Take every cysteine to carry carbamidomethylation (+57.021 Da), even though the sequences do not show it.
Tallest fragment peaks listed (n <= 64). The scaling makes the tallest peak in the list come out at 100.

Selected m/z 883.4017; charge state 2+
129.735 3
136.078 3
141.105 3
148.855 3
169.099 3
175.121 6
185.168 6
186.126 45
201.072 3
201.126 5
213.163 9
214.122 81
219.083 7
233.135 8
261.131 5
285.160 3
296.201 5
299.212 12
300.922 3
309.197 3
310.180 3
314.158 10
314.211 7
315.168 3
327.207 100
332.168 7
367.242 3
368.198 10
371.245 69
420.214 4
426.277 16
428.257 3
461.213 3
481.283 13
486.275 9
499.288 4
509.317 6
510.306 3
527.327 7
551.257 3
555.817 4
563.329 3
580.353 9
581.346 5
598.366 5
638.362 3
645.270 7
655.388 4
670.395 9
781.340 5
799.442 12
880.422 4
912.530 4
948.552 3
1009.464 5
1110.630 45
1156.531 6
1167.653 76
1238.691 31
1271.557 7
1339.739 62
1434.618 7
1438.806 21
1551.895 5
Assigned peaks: 136.078 is imm Y, 201.072 is b2-H2O, 219.083 is b2, 314.158 is b3-H2O, 315.168 is y3-H2O, 332.168 is b3, 420.214 is y4, 551.257 is y5, 781.340 is y7, 880.422 is y8, 1009.464 is y9, 1156.531 is y10, 1271.557 is y11, 1434.618 is y12
First choice: MSIYDFEVTEMSGEK
Confidence in the match: 0.90
Not ruled out: n/a
Modified residues: none
Calculated mass: 1764.7586 Da
Precursor error: +17.1 ppm
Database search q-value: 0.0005
Neutral mass: 1764.789 Da
Order not shown by the fragments: M1-S2, T9-E10, S12-K15

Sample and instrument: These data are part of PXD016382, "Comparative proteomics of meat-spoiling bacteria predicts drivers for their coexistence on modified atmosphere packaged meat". Recorded for this sample: material: bacterial cells; medium: meat simulation medium; time: exponential growth phase. enzyme=trypsin. How were the spectra acquired? On Q Exactive HF-X, using HCD.